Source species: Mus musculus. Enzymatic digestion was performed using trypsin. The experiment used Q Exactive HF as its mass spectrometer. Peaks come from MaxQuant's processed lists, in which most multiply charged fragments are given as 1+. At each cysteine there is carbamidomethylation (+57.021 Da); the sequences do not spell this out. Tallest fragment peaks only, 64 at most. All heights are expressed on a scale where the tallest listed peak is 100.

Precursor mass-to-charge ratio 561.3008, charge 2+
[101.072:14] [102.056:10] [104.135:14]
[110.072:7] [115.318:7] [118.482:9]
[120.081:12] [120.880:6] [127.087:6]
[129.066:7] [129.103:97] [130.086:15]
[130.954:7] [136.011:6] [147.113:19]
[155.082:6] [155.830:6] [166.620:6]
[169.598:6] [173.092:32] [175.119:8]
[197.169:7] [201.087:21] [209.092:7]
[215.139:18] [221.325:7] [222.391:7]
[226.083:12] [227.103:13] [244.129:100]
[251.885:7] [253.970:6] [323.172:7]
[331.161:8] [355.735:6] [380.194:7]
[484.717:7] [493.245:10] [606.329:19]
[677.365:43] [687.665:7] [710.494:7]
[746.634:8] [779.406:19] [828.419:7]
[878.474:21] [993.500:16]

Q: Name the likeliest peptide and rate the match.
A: KDVTQQQFK, almost certain

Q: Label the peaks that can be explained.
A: 147.11 -> y(1); 779.41 -> y(6); 878.47 -> y(7); 993.50 -> y(8); 244.13 -> b(2); 828.42 -> b(7); 129.10 -> y(1)-H2O; 130.09 -> y(1)-NH3; 227.10 -> b(2)-NH3; 101.07 -> immonium Q; 120.08 -> immonium F

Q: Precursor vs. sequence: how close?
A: The calculated m/z is 561.3011, so the error is -0.6 ppm.

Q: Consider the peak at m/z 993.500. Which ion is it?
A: You are looking at y(8) at m/z 993.500, which corresponds to the last 8 residues (DVTQQQFK), charge 1+.

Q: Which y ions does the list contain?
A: y1, y6, y7 and y8.